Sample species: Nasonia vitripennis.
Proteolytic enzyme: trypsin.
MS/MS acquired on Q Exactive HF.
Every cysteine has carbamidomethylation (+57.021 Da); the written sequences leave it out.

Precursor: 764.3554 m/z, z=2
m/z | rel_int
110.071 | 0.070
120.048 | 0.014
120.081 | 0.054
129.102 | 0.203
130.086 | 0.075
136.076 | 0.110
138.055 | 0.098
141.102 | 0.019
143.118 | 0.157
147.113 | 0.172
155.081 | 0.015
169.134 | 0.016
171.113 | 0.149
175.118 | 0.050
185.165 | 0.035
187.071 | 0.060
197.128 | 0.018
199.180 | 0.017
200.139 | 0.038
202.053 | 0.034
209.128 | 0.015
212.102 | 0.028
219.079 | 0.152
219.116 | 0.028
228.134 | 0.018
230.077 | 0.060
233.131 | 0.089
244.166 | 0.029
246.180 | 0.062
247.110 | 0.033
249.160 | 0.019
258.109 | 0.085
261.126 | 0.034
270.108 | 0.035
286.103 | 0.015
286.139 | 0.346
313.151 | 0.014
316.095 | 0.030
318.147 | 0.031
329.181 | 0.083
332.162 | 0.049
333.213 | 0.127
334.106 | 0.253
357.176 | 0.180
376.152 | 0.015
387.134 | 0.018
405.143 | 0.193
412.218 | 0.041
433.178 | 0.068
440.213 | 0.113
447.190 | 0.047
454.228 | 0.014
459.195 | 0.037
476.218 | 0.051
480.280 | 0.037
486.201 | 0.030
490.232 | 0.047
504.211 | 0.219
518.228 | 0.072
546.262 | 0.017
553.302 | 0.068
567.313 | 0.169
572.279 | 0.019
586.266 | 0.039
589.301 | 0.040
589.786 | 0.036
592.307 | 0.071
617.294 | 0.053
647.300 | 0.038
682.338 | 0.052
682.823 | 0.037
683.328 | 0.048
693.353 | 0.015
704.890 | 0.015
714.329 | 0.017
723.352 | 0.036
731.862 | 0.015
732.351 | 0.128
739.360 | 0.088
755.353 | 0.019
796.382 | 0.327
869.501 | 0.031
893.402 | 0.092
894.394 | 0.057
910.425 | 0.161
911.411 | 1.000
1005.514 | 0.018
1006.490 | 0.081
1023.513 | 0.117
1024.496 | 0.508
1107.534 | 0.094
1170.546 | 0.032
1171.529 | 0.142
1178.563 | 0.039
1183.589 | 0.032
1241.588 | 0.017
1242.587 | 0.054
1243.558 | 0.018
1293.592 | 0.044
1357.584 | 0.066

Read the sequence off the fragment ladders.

Neutral mass 1526.696 Da (precursor m/z 764.3554, 2+).

With water plus a proton (19.018) as the starting point, the y ladder from the C-terminus reads:
y1 147.113: +128.095 = K
y2 246.180: +99.067 = V
y3 333.213: +87.033 = S
y4 480.280: +147.067 = F
y5 567.313: +87.033 = S
y6 682.338: +115.025 = D
y7 739.360: +57.022 = G
y8 796.382: +57.022 = G
y9 911.411: +115.029 = tentatively D
y10 1024.496: +113.085 = L/I
y11 1171.529: +147.033 = M(+15.99)
y13 1357.584: +186.055 = a gap, perhaps A + D, or E + G
MH+ minus the last y ion: 170.12 = a gap, perhaps A + V, or G + L/I

b ladder as read from the N-terminus, with a proton (1.007) as the base:
b2 171.113: +170.106 = a gap, perhaps A + V, or G + L/I
b3 286.139: +115.026 = D
b4 357.176: +71.037 = A
b5 504.211: +147.035 = M(+15.99)
b6 617.294: +113.083 = L/I

From these steps alone: [170.106 Da]DAM(+15.99)L[115.029 Da]GGDSFSVK. Read L as L or I.

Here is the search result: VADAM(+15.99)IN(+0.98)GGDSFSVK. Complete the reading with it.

Gap 170.106 -> VA (170.106)
Gap 115.029 -> N(+0.98) (115.027)
Total: 1526.692 Da calculated, 1526.696 Da from the precursor.

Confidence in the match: very strong
Marked peaks:
- y(9)+, 911.411
- y(10)+, 1024.496
- b(3)+, 286.139
- y(8)+, 796.382
- DAM(+15.99) internal, 334.106
- b(5)+, 504.211
- y(1)-H2O+, 129.102
- ADAM(+15.99) internal, 405.143
- b(4)+, 357.176
- y(1)+, 147.113
- y(5)+, 567.313
- a(2)+, 143.118
- AM(+15.99) internal, 219.079
- b(2)+, 171.113
- y(11)+, 1171.529
- prec-CH4SO++, 732.351
- y(3)+, 333.213
- b(5)-CH4SO+, 440.213
- y(11)-CH4SO+, 1107.534
- y(9)-H2O+, 893.402
- M(+15.99)I-CO internal, 233.131
- y(7)+, 739.360
- ADA internal, 258.109
- a(4)+, 329.181
- y(10)-H2O+, 1006.490
- y(1)-NH3+, 130.086
- y(13)+, 1357.584
- y(2)+, 246.180
- N(+0.98)GG internal, 230.077
- AD internal, 187.071
- imm. F, 120.081
- b(6)+, 617.294
- y(6)+, 682.338
- a(5)+, 476.218
- AM(+15.99)I internal, 332.162
- DAM(+15.99)I internal, 447.190
- y(13)-CH4SO+, 1293.592
- a(6)+, 589.301
- y(12)-CH4SO+, 1178.563
- y(11)++, 586.266
- y(4)+, 480.280
- M(+15.99)I internal, 261.126
- b(5)-H2O+, 486.201
- prec-H2O++, 755.353
- M(+15.99)IN(+0.98) internal, 376.152